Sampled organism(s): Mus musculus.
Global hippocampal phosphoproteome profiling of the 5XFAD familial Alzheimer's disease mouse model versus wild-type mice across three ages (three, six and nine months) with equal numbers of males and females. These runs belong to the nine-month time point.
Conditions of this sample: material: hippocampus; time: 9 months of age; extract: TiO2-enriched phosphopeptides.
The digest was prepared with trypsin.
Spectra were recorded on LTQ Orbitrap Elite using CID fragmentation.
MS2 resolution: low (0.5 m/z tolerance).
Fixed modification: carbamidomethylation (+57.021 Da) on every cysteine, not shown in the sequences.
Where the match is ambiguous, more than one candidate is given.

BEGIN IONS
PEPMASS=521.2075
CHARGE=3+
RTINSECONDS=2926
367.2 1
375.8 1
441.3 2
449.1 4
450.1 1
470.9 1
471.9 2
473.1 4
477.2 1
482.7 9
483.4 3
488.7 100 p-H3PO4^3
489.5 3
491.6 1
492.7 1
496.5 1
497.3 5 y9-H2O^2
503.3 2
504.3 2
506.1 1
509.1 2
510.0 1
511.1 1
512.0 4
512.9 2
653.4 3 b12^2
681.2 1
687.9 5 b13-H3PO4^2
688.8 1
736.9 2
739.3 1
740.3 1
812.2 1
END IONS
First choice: SNHVLAQMDHGDS(+79.97)A
P(correct): 99%
Formula: C59H93N20O26PS; Precursor mass error: -1.4 ppm; Explained intensity: 65%; Cleavages seen: 1 of 13; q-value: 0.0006; Measured neutral mass: 1560.601 Da; Order taken from the database: S1-D12, S13-A14